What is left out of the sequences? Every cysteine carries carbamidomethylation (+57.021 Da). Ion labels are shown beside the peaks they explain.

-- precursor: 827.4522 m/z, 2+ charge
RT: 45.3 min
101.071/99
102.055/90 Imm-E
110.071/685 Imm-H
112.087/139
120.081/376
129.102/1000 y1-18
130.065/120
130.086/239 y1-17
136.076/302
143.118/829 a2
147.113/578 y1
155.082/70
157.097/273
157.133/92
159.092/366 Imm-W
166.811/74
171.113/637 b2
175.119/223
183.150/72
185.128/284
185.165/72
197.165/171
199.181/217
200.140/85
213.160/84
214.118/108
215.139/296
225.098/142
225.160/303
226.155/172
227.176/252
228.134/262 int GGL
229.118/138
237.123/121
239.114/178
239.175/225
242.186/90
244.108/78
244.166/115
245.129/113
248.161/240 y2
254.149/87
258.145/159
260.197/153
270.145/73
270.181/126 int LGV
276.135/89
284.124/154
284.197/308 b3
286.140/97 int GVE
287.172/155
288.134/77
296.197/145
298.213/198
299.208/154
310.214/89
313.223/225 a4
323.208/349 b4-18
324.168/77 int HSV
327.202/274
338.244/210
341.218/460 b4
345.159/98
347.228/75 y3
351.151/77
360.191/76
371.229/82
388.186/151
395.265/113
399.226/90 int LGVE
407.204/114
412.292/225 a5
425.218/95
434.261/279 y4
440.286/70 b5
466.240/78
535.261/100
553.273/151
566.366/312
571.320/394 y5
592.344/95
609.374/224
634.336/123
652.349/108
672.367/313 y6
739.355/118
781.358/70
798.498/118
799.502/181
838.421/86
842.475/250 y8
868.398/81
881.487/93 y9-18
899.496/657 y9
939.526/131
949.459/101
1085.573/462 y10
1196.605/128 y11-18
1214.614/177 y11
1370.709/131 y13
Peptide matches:
#1 GLLGVEWGGLTHSVTK	firm
Modifications: none; Chemical formula: C75H120N20O22; Calculated mass: 1652.8886 Da; Intensity explained: 50%; Backbone bonds with an ion: 13 of 15; Protein match: Apolipoprotein B receptor (APOBR, Q0VD83); Taxon: Homo sapiens

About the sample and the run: Taxon: Homo sapiens. The technique used to fragment the peptides was HCD.